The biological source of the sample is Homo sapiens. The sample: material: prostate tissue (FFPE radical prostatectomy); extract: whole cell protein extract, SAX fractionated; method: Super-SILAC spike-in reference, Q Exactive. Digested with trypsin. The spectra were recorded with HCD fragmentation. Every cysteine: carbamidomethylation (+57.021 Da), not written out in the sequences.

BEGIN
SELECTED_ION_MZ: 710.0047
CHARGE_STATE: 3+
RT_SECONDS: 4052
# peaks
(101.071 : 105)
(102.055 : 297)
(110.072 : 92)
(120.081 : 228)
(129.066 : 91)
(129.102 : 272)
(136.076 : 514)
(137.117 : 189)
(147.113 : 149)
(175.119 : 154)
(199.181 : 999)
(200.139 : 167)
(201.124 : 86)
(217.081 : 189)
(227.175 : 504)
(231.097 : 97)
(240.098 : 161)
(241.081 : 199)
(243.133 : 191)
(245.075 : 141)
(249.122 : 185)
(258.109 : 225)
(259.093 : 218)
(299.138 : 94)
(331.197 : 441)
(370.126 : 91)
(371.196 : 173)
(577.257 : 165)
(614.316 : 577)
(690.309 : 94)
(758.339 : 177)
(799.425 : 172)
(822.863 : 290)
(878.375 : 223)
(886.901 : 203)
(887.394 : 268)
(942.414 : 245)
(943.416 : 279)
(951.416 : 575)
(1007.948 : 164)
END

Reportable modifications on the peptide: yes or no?
Yes, this peptide has deamidation on Q10.

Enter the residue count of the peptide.
19 residues.

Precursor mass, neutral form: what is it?
A neutral mass of 2126.992 Da follows from (m/z − 1.00728) × 3.

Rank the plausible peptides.
* ILEQEEEEEQ(deam)AGKPGEPSK (prob. 95%)

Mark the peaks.
* 147.113 = y_1
* 331.197 = y_3
* 614.316 = y_6
* 799.425 = y_8
* 758.339 = y_14^2
* 822.863 = y_15^2
* 886.901 = y_16^2
* 951.416 = y_17^2
* 1007.948 = y_18^2
* 227.175 = b_2
* 129.102 = y_1-H2O
* 878.375 = y_16-NH3^2
* 942.414 = y_17-H2O^2
* 199.181 = a_2
* 129.066 = int(AG)
* 231.097 = int(EE-CO)
* 240.098 = int(EQ-H2O)
* 241.081 = int(EE-H2O)
* 243.133 = int(LE)
* 258.109 = int(EQ)
* 259.093 = int(EE)
* 101.071 = imm Q
* 102.055 = imm E

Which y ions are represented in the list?
y1, y3, y6, y8, y14, y15, y16, y17 and y18.